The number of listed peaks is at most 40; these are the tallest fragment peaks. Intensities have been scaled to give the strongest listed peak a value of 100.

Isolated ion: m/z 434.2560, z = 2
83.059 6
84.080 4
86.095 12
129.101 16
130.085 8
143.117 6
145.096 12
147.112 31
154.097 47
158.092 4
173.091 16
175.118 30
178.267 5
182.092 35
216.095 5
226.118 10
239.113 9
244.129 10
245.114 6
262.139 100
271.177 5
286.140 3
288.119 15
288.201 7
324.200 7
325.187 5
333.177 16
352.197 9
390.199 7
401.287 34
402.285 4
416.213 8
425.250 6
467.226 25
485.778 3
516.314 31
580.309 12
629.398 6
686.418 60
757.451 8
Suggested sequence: PQPGSLIR (0.30) / EHTVIIR (0.15) / HLESILR (0.10)
Measured neutral mass: 866.497 Da
Peaks accounted for, assuming the first:
83.059 6 ?
84.080 4 ?
86.095 12 Imm-L/I
129.101 16 ?
130.085 8 ?
143.117 6 ?
145.096 12 ?
147.112 31 ?
154.097 47 ?
158.092 4 y1-NH3
173.091 16 ?
175.118 30 y1
178.267 5 ?
182.092 35 ?
216.095 5 ?
226.118 10 b2
239.113 9 ?
244.129 10 ?
245.114 6 ?
262.139 100 ?
271.177 5 y2-NH3
286.140 3 ?
288.119 15 ?
288.201 7 y2
324.200 7 ?
325.187 5 ?
333.177 16 ?
352.197 9 ?
390.199 7 ?
401.287 34 y3
402.285 4 ?
416.213 8 ?
425.250 6 p-H2O^2+
467.226 25 b5
485.778 3 ?
516.314 31 ?
580.309 12 b6
629.398 6 ?
686.418 60 ?
757.451 8 ?

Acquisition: Conditions of this sample: organism: Saccharomyces cerevisiae. The sample was digested using trypsin. The technique used to fragment the peptides was HCD.